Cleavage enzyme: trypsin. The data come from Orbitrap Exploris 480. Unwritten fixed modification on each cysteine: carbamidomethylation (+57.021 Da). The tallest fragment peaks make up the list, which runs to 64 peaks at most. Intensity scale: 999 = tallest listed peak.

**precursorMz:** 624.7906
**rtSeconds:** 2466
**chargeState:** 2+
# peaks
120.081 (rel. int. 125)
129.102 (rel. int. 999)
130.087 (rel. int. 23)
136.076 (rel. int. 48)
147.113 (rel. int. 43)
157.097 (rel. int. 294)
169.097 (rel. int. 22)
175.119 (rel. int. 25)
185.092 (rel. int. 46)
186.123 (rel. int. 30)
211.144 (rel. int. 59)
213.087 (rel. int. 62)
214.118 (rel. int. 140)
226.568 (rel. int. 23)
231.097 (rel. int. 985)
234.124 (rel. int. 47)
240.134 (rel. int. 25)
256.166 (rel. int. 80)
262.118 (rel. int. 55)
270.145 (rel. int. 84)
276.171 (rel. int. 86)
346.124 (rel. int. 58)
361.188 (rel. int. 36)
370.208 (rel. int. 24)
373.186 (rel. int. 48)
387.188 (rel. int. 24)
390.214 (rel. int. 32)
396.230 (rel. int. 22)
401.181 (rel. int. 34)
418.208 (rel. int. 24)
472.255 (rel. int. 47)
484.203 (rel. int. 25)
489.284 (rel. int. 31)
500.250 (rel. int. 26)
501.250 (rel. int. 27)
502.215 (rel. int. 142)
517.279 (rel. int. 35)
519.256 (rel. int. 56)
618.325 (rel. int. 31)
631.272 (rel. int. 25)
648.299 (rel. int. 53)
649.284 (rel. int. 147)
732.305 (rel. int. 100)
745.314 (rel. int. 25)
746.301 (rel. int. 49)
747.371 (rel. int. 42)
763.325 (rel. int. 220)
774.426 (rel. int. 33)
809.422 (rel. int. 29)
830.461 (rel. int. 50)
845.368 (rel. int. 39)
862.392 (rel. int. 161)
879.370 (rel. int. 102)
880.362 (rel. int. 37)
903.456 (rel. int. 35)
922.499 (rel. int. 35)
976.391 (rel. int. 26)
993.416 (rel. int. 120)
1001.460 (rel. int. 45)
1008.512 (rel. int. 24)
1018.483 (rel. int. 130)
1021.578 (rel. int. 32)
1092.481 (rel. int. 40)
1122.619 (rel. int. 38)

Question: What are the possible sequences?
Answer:
* GVVNFKEEDPD 0.99

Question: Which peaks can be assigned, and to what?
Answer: y2 at 231.097, y3 at 346.124, y6 at 732.305, y7 at 879.370, y8 at 993.416, y9 at 1092.481, b2 at 157.097, b3 at 256.166, b4 at 370.208, b5 at 517.279, b8 at 903.456, b9 at 1018.483, y2-H2O at 213.087, y8-NH3 at 976.391, b5-NH3 at 500.250, b9-NH3 at 1001.460, a2 at 129.102, a5 at 489.284, internal VN-CO at 186.123, internal VN at 214.118, internal NF-CO at 234.124, internal NF at 262.118, internal FK at 276.171, internal VNF at 361.188, internal KEE at 387.188, internal NFK at 390.214, internal KEED at 502.215, internal NFKE at 519.256, Imm-F at 120.081